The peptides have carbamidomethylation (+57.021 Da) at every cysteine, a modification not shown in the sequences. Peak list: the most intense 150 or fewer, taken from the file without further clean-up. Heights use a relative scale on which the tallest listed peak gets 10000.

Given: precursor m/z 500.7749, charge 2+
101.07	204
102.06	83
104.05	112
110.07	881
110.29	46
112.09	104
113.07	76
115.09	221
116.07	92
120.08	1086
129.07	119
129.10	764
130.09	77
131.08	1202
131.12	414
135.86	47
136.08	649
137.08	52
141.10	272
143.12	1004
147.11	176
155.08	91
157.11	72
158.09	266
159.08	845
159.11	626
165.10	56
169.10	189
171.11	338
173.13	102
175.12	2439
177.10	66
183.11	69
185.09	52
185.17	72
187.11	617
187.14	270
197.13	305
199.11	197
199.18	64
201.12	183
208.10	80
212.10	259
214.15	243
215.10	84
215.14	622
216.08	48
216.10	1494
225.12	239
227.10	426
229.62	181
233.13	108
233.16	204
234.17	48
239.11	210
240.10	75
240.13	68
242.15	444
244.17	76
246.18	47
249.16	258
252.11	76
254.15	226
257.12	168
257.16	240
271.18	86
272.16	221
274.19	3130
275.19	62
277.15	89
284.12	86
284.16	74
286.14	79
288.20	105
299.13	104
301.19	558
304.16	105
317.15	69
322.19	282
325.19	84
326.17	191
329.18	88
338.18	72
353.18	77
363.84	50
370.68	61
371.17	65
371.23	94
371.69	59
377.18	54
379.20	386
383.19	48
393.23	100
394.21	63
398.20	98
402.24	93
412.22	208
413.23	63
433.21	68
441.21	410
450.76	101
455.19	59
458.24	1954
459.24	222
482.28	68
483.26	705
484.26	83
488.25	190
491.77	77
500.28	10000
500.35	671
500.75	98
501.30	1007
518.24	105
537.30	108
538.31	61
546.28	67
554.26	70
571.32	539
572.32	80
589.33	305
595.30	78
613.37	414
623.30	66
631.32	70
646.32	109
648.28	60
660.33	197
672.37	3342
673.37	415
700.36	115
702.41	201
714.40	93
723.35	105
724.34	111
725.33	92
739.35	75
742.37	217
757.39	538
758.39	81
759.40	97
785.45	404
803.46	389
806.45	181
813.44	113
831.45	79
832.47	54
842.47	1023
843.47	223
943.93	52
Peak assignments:
- y1+, 175.12
- y4+, 458.24
- y5+, 571.32
- y6+, 672.37
- y7+, 785.45
- y7++, 393.23
- y8+, 842.47
- b2+, 159.08
- b3+, 216.10
- b4+, 329.18
- y1-H2O+, 157.11
- y1-NH3+, 158.09
- y4-NH3+, 441.21
- y5-H2O++, 277.15
- b5-H2O+, 412.22
- a2+, 131.08
- a4+, 301.19
- p-H2O++, 491.77
- AGI internal, 242.15
- GIT-H2O internal, 254.15
- GIT internal, 272.16
- PAD internal, 284.12
- immonium R-NH3, 112.09
- b5-H2O+ iso1, 413.23
- y4+ iso1, 459.24
- y5+ iso1, 572.32
- y6+ iso1, 673.37
- y8+ iso1, 843.47
Top hit: SAGITLPADR
Confidence: 0.99
Competing matches: none in contention
Mods: none | Calculated monoisotopic mass: 999.5349 Da | Precursor error: +0.3 ppm | Share of listed intensity explained: 32% | Order not shown by the fragments: S1-A2, P7-D9

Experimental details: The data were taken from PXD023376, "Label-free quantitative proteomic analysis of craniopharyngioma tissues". Species: Homo sapiens. Label-free proteomic comparison of the two craniopharyngioma subtypes, adamantinomatous (ACP) and papillary (PCP), using frozen tumor tissue. Six ACP and six PCP tumors were each analysed by single-run LC-MS/MS to find subtype-associated protein changes. Sample conditions: material: tumor tissue; clinical group: papillary craniopharyngioma. The protease here was trypsin. Instrument = Q Exactive Plus; fragmentation = HCD.